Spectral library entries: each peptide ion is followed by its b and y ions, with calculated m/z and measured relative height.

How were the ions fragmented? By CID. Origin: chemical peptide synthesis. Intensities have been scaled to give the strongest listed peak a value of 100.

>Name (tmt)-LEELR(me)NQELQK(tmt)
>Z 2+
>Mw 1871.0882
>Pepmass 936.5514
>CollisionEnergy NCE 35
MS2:
1529.849		10 y_10
1496.827		49 b_10
1400.806		12 y_9
1368.768		27 b_9
1271.763		27 y_8
1255.684		87 b_8
1158.679		10 y_7
1126.642		16 b_7
998.583		13 b_6
988.562		58 y_6
884.540		19 b_5
874.520		25 y_5
765.428		12 y_10^2+
748.917		33 b_10^2+
746.461		21 y_4
714.424		25 b_4
700.907		74 y_9^2+
684.888		7 b_9^2+
636.385		100 y_8^2+
628.346		17 b_8^2+
617.418		88 y_3
601.339		41 b_3
579.843		8 y_7^2+
563.825		2 b_7^2+
504.334		32 y_2
472.297		26 b_2
376.276		65 y_1
343.254		14 b_1
END

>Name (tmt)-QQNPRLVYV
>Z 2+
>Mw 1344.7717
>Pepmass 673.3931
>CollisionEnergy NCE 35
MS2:
1228.700		1 b_8
1065.637		8 b_7
988.557		26 y_8
966.568		4 b_6
860.499		15 y_7
853.484		2 b_5
746.456		35 y_6
697.383		2 b_4
649.403		4 y_5
614.854		85 b_8^2+
600.330		100 b_3
533.322		45 b_7^2+
493.302		1 y_4
486.287		18 b_2
483.788		18 b_6^2+
427.246		45 b_5^2+
358.229		20 b_1
281.150		10 y_2
END

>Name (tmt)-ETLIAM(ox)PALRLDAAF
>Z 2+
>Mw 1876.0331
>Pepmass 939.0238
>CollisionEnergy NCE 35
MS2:
1518.835		9 y_14
1454.860		22 b_11
1417.787		8 y_13
1304.703		16 y_12
1191.619		30 y_11
1185.675		6 b_9
1120.582		14 y_10
1072.591		5 b_8
973.547		70 y_9
904.501		33 b_6
876.494		6 y_8
856.484		59 b_14^2+
820.966		27 b_13^2+
805.457		9 y_7
785.447		100 b_12^2+
759.921		3 y_14^2+
757.466		52 b_5
727.934		8 b_11^2+
709.397		5 y_13^2+
692.373		11 y_6
686.429		61 b_4
671.392		9 b_10^2+
573.345		42 b_3
460.260		17 b_2
359.213		14 b_1
END

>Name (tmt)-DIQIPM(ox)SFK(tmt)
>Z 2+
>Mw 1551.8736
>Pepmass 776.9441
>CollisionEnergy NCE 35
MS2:
1208.691		6 y_8
1177.612		3 b_8
1095.607		6 y_7
1030.544		1 b_7
967.548		10 y_6
943.512		2 b_6
854.464		71 y_5
796.477		2 b_5
757.412		1 y_4
699.424		100 b_4
610.376		6 y_3
586.340		53 b_3
523.344		6 y_2
458.281		13 b_2
376.276		8 y_1
345.197		16 b_1
END

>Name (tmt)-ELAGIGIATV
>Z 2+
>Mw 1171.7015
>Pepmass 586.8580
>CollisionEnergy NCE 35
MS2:
954.582		78 b_8
883.545		100 b_7
770.461		17 b_6
713.440		67 b_5
701.419		6 y_8
630.382		11 y_7
600.355		6 b_4
543.334		17 b_3
472.297		11 b_2
460.277		39 y_5
290.171		28 y_3
219.134		28 y_2
END

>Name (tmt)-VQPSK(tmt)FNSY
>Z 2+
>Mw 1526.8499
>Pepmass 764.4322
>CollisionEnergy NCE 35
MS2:
1199.626		37 y_8
1145.708		2 b_6
1071.567		100 y_7
998.640		2 b_5
974.514		7 y_6
887.482		6 y_5
673.895		37 b_8^2+
641.382		3 b_4
630.379		49 b_7^2+
600.317		2 y_8^2+
573.358		15 b_6^2+
554.350		2 b_3
536.287		1 y_7^2+
499.824		16 b_5^2+
457.297		52 b_2
329.239		38 b_1
END

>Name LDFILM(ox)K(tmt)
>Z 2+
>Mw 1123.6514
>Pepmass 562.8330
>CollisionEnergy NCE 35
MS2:
896.548		2 y_5
749.390		31 b_6
636.395		100 y_3
602.355		27 b_5
523.311		85 y_2
506.291		5 y_6^2+
489.271		36 b_4
448.777		46 y_5^2+
376.276		78 y_1
229.118		3 b_2
END

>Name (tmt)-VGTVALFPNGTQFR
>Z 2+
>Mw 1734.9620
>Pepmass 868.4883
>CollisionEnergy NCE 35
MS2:
1561.858		5 b_13
1414.789		4 b_12
1407.738		61 y_13
1350.716		11 y_12
1286.731		4 b_11
1249.669		29 y_11
1185.683		2 b_10
1150.600		75 y_10
1128.661		4 b_9
1079.563		45 y_9
966.479		69 y_8
917.566		75 b_7
819.411		100 y_7
770.497		84 b_6
722.358		3 y_6
657.413		67 b_5
608.315		5 y_5
586.376		35 b_4
551.294		1 y_4
540.285		2 y_9^2+
487.308		33 b_3
450.246		1 y_3
386.260		10 b_2
329.239		14 b_1
322.187		1 y_2
END

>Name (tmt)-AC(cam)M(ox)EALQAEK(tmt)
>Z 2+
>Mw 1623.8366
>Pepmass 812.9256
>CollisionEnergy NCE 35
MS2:
1324.644		24 y_9
1249.575		61 b_9
1164.613		13 y_8
1120.533		31 b_8
1049.496		33 b_7
1017.578		28 y_7
921.437		37 b_6
888.535		93 y_6
817.498		30 y_5
737.316		94 b_4
704.414		63 y_4
662.826		2 y_9^2+
608.273		11 b_3
576.355		93 y_3
505.318		59 y_2
461.238		31 b_2
376.276		100 y_1
301.207		30 b_1
END

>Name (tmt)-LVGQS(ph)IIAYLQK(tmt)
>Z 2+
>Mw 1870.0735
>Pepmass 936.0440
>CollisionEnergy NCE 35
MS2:
1528.834		7 y_11
1495.812		6 b_11
1429.765		9 y_10
1367.754		6 b_10
1254.670		7 b_9
1244.685		6 y_8
1091.606		8 b_8
1077.687		25 y_7
1020.569		15 b_7
964.603		19 y_6
907.485		100 b_6
851.519		57 y_5
794.401		4 b_5
780.482		24 y_4
764.921		3 y_11^2+
715.386		5 y_10^2+
686.876		1 y_9^2+
627.403		11 b_4
617.418		16 y_3
539.347		1 y_7^2+
504.334		11 y_2
499.344		6 b_3
442.323		15 b_2
376.276		26 y_1
343.254		12 b_1
END

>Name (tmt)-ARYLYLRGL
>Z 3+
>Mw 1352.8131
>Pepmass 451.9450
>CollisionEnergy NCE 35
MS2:
897.519		16 y_7
896.519		3 b_5
734.456		18 y_6
733.456		3 b_4
621.372		100 y_5
583.356		1 b_7^2+
527.314		1 y_8^2+
505.305		49 b_6^2+
458.309		44 y_4
457.308		4 b_2
367.732		18 y_6^2+
345.224		18 y_3
311.190		12 y_5^2+
301.207		9 b_1
229.658		60 y_4^2+
189.123		6 y_2
END

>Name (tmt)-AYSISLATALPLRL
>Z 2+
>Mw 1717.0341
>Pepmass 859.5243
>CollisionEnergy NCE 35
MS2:
1430.846		3 b_12
1417.841		57 y_13
1254.778		60 y_12
1220.709		50 b_10
1167.746		31 y_11
1107.625		25 b_9
1054.662		100 y_10
1036.588		30 b_8
967.630		31 y_9
935.540		48 b_7
864.503		19 b_6
854.546		1 y_8
793.977		55 b_13^2+
783.509		33 y_7
751.419		55 b_5
709.424		2 y_13^2+
682.461		20 y_6
664.387		42 b_4
611.424		20 y_5
584.377		3 y_11^2+
551.303		66 b_3
498.340		43 y_4
464.271		38 b_2
401.287		1 y_3
301.207		30 b_1
288.203		2 y_2
END

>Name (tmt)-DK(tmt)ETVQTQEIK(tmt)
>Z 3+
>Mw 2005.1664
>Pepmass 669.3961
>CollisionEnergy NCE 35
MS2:
1175.683		4 y_8
1159.672		11 b_6
1031.614		7 b_5
975.567		14 y_6
932.545		7 b_4
847.509		43 y_5
831.498		25 b_3
815.956		32 b_10^2+
759.414		93 b_9^2+
746.461		39 y_4
702.455		4 b_2
694.893		50 b_8^2+
652.867		14 y_9^2+
630.864		54 b_7^2+
618.402		46 y_3
580.340		100 b_6^2+
537.821		4 y_7^2+
516.310		25 b_5^2+
489.360		50 y_2
488.287		7 y_6^2+
466.776		11 b_4^2+
416.252		18 b_3^2+
376.276		39 y_1
351.731		4 b_2^2+
345.197		11 b_1
END